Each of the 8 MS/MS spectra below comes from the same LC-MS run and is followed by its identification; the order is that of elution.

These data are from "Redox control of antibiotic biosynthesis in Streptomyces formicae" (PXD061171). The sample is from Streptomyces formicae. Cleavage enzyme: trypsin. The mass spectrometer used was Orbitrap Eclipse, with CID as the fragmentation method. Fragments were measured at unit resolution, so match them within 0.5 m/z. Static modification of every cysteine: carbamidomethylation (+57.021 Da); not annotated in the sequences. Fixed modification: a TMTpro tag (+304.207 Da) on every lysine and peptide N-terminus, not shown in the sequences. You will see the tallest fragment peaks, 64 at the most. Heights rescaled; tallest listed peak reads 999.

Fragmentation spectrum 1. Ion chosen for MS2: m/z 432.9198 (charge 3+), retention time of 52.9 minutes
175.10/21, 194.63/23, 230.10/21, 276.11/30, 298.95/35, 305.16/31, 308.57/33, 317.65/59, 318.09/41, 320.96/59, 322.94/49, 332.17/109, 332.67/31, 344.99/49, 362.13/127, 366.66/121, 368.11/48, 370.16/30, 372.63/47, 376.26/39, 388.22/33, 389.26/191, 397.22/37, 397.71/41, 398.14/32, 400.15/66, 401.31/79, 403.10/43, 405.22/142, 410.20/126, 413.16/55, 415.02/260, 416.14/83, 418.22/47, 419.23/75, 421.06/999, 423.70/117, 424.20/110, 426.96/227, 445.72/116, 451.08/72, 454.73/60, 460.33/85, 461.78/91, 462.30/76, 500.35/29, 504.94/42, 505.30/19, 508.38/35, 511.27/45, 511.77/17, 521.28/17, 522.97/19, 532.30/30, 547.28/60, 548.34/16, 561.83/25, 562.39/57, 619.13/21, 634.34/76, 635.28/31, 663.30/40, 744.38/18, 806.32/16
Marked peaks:
ion	m/z
y1	175.10
y2	276.11
y3	389.26
y4	460.33
y5	547.28
y6	634.34
y6++	317.65
b1	362.13
b3	562.39
b4	663.30
b4++	332.17
b6++	419.23
b7++	454.73
b8++	511.27
b9++	561.83
b5-H2O++	366.66
b6-H2O++	410.20
b7-H2O++	445.72
prec-H2O+++	426.96
y5 M+1	548.34
y6 M+1	635.28
Leading candidate: GSLTSSALTR 99%
Formula: C48[13C]7H98N14[15N]2O19; Calculated mass: 1295.7370 Da; Cleavages seen: 8 of 9

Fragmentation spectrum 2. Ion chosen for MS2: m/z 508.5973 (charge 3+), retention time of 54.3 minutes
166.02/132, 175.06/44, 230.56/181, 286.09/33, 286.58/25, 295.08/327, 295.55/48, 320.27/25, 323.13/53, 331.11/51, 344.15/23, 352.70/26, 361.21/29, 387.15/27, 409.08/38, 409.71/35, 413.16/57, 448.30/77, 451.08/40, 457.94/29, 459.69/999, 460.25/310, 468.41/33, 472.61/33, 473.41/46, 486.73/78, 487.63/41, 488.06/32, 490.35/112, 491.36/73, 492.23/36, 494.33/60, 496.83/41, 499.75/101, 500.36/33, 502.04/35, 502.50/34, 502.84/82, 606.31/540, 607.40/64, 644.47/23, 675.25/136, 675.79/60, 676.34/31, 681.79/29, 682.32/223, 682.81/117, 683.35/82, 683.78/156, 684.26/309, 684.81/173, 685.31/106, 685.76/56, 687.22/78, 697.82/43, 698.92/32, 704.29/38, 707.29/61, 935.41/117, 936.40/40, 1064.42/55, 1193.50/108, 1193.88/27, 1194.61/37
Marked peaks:
ion	m/z
y1	175.06
y2	331.11
y2++	166.02
y3	460.25
y3++	230.56
y4++	295.08
y5	704.29
y5++	352.70
y6++	409.08
y7++	459.69
b2	606.31
b3	707.29
b5	935.41
b5++	468.41
b6	1064.42
b7	1193.50
b8++	675.25
prec-H2O+++	502.84
b2 M+1	607.40
b5 M+1	936.40
Leading candidate: WDTLDEERR 99%
Formula: C59[13C]7H103N17[15N]2O22; Calculated mass: 1522.7701 Da; Cleavages seen: 7 of 8

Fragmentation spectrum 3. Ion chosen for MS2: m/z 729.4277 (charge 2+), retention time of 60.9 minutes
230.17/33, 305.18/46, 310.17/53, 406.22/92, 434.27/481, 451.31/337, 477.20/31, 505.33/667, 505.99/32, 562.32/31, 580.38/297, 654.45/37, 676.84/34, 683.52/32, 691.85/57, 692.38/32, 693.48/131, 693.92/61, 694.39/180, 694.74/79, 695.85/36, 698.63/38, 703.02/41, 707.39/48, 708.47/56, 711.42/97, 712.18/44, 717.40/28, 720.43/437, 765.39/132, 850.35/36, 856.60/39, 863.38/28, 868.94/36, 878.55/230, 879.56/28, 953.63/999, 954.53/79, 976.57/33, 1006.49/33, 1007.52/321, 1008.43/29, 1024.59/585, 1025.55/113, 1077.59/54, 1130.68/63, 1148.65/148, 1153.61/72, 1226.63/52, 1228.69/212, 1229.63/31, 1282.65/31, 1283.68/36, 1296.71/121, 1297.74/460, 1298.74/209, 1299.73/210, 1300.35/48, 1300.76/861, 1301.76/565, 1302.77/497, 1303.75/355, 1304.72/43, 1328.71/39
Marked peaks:
ion	m/z
y1	451.31
y2	580.38
y3	693.48
y4	856.60
y5	953.63
y6	1024.59
b1	434.27
b2	505.33
b4	765.39
b5	878.55
b6	1007.52
y2-H2O	562.32
a1	406.22
prec-H2O++	720.43
b5 M+1	879.56
y5 M+1	954.53
b6 M+1	1008.43
y6 M+1	1025.55
Leading candidate: EAPYIEK 99%
Formula: C55[13C]14H110N10[15N]4O19; Calculated mass: 1456.8423 Da; Cleavages seen: 6 of 6

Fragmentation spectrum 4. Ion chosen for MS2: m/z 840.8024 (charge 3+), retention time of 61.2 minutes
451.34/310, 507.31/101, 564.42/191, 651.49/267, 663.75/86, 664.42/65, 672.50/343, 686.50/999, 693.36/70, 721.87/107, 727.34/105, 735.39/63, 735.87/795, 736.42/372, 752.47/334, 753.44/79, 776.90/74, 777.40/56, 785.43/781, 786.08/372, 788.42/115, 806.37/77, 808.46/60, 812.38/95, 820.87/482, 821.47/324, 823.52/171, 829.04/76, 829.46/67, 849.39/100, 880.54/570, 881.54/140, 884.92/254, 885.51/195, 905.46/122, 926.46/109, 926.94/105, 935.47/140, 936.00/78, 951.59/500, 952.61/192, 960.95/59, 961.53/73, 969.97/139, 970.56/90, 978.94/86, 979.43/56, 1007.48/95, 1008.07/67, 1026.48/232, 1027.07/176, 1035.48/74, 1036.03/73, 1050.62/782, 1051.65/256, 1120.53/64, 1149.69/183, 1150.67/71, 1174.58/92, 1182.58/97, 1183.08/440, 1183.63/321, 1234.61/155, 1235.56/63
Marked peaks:
ion	m/z
y1	451.34
y2	564.42
y3	651.49
y4	752.47
y5	823.52
y6	880.54
y7	951.59
y8	1050.62
y9	1149.69
y13++	808.46
y17++	1007.48
b2	507.31
b4	693.36
b5	806.37
b6	905.46
b8	1120.53
b9	1234.61
b10++	686.50
b11++	735.87
b12++	785.43
b13++	820.87
b15++	884.92
b16++	935.47
b18++	1035.48
b5-H2O	788.42
b16-H2O++	926.46
b11-NH3++ or b11-H2O++	727.34
b13-NH3++ or b13-H2O++	812.38
b17-H2O++ or y16-H2O++	969.97
b17++ or y16++	978.94
y4 M+1	753.44
y6 M+1	881.54
y7 M+1	952.61
y8 M+1	1051.65
y9 M+1	1150.67
b9 M+1	1235.56
Leading candidate: SDGEIVTNNHVVAGATSIK 99%
Formula: C96[13C]14H184N26[15N]4O36; Calculated mass: 2519.3841 Da; Cleavages seen: 15 of 18

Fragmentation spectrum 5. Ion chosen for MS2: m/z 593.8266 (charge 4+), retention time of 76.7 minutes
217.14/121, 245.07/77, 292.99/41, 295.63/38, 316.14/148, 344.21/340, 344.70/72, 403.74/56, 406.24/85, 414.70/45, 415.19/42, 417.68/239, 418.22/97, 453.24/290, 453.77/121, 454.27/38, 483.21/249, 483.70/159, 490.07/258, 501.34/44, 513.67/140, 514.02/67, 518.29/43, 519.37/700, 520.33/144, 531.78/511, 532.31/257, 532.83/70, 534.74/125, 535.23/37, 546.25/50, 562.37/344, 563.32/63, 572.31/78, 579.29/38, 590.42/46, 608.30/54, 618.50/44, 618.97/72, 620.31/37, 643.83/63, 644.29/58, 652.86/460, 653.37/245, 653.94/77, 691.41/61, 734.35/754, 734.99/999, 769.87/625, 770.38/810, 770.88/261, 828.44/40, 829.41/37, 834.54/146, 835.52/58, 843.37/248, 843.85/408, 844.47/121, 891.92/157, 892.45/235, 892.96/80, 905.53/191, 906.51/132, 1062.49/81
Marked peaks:
ion	m/z
y5	620.31
y6	691.41
y7	828.44
y7++	414.70
y8++	483.21
y9	1062.49
y9++	531.78
y11++	652.86
y12++	734.35
y12+++	490.07
y13++	770.38
y13+++	513.67
y14++	843.85
y15++	892.45
b1	406.24
b2	519.37
b3	590.42
b4++	344.21
b5	834.54
b6	905.53
b2-H2O	501.34
b3-H2O	572.31
a3	562.37
b2 M+1	520.33
b5 M+1	835.52
b6 M+1	906.51
Leading candidate: TLAPFAYEIPHHAQAVFR 99%
Formula: C106[13C]7H167N27[15N]2O27; Calculated mass: 2371.2762 Da; Cleavages seen: 12 of 17

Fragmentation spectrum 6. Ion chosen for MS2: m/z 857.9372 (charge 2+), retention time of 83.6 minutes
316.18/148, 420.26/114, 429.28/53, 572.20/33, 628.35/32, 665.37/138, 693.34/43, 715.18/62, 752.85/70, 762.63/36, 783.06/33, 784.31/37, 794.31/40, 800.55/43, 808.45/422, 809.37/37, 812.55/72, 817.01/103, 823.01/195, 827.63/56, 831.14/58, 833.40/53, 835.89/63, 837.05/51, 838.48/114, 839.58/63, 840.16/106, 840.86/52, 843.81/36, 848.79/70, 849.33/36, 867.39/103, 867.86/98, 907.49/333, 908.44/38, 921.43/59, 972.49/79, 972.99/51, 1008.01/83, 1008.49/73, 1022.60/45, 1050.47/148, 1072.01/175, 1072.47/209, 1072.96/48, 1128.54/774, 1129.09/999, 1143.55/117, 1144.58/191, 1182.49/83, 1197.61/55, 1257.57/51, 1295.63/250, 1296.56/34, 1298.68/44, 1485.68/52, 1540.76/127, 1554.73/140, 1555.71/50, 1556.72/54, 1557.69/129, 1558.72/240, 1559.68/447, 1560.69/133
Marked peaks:
ion	m/z
y6	794.31
y7	907.49
y9	1182.49
y10	1295.63
b1	420.26
b3	693.34
b4	808.45
b5	921.43
b6	1050.47
b7	1197.61
b8	1298.68
b10	1540.76
y5 or a3	665.37
b4 M+1	809.37
y7 M+1	908.44
y10 M+1	1296.56
Leading candidate: DLCDIEFTIER 99%
Formula: C68[13C]7H120N16[15N]2O25S; Calculated mass: 1713.8568 Da; Cleavages seen: 9 of 10

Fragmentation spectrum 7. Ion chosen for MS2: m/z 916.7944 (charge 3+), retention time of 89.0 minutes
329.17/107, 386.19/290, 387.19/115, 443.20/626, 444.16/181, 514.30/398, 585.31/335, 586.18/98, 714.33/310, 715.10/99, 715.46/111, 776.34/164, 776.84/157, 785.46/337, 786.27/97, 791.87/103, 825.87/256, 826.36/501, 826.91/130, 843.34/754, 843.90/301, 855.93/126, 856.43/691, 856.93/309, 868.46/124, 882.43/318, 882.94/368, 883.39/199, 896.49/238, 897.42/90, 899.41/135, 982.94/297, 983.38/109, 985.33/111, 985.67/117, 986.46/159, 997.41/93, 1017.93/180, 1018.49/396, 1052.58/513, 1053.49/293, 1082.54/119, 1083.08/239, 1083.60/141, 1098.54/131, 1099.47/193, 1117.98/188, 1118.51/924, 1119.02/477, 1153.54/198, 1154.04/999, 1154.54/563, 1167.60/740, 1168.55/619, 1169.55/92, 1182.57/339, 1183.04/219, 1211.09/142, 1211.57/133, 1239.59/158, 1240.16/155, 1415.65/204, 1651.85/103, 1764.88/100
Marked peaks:
ion	m/z
y3	329.17
y4	386.19
y5	443.20
y6	514.30
y7	585.31
y8	714.33
y9	785.46
y11	985.33
y12	1098.54
y17++	791.87
b5	868.46
b7	1052.58
b8	1167.60
b12++	776.34
b13++	826.36
b14++	882.94
b16++	982.94
b17++	1018.49
b18++	1082.54
b19++	1118.51
b20++	1154.04
b21++	1182.57
b22++	1211.09
b23++	1239.59
y19-H2O++ or y10-H2O	896.49
y5 M+1	444.16
y7 M+1	586.18
y9 M+1	786.27
b7 M+1	1053.49
b8 M+1	1168.55
Leading candidate: GYEVDALDPSAEVIAEAEAAGGGPR 99%
Formula: C112[13C]7H187N29[15N]2O43; Calculated mass: 2747.3575 Da; Cleavages seen: 14 of 24

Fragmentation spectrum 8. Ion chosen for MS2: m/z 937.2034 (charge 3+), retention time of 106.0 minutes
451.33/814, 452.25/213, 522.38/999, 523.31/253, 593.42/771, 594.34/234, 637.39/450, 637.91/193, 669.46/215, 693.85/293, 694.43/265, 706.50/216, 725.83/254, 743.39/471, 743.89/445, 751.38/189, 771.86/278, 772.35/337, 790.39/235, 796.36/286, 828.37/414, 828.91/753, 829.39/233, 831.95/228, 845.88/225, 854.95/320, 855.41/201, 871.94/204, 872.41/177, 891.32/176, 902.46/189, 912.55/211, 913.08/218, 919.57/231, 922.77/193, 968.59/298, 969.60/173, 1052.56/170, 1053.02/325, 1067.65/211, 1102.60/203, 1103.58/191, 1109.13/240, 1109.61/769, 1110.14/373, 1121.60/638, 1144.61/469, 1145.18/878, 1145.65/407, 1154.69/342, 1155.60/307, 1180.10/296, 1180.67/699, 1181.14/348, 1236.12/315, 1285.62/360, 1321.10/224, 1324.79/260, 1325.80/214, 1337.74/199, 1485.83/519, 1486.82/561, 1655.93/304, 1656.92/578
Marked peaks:
ion	m/z
y1	451.33
y2	522.38
y3	593.42
y4	706.50
y6	968.59
y7	1067.65
y8	1154.69
y10	1324.79
y15++	854.95
b9	1102.60
b12++	637.39
b13++	693.85
b14	1485.83
b14++	743.39
b15++	772.35
b16	1655.93
b16++	828.91
b17++	871.94
b20++	1053.02
b21++	1109.13
b22++	1144.61
b23++	1180.10
b18-H2O++	912.55
y1 M+1	452.25
y2 M+1	523.31
y3 M+1	594.34
y6 M+1	969.60
y8 M+1	1155.60
y10 M+1	1325.80
b14 M+1	1486.82
Leading candidate: VVADGVDAAGGGLVGISVDFLAAK 90%
Formula: C114[13C]14H211N27[15N]4O38; Calculated mass: 2808.5882 Da; Cleavages seen: 12 of 23